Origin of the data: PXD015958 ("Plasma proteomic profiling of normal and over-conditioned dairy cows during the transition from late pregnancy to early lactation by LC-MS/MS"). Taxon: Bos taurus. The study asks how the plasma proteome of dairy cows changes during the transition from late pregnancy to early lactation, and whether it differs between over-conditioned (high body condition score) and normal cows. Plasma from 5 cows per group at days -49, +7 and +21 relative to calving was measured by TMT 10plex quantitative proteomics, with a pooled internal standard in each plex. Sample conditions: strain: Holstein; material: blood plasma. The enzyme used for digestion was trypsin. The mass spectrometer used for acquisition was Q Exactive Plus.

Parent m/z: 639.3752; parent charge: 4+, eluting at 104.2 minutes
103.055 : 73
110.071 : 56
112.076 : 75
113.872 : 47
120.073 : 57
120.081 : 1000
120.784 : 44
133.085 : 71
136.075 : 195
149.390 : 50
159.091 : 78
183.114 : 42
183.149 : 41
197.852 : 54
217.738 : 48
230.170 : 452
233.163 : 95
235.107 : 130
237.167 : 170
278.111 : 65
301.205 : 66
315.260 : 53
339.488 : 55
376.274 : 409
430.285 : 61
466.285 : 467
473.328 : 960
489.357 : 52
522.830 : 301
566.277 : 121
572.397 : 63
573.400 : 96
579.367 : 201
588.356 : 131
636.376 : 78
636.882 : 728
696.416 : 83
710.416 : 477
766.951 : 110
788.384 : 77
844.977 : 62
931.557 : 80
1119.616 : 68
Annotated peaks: 376.274 y1 +K[+229.1629], 473.328 y2 +P, 237.167 y2++, 588.356 y3 +D, 931.557 b5, 466.285 b5++, 522.830 b6++ +L, 579.367 b7++ +L, 636.882 b8++ +N[+0.9840], 710.416 b9++ +F, 766.951 b10++ +L, 844.977 b12-H2O++, 235.107 int SF, 120.081 imm. F, 230.170 intact tag
Likeliest peptide: [+229.1629]-K[+229.1629]AGTDLLN[+0.9840]FLSSFIDPK[+229.1629] (confident, 99%)
Monoisotopic mass: 2553.4663 Da
Error: +2.1 ppm
Explained intensity: 74%
Bond coverage: 9 of 16
Species: Bos taurus
Residues whose order the peaks leave open: K1-D5, S11-I14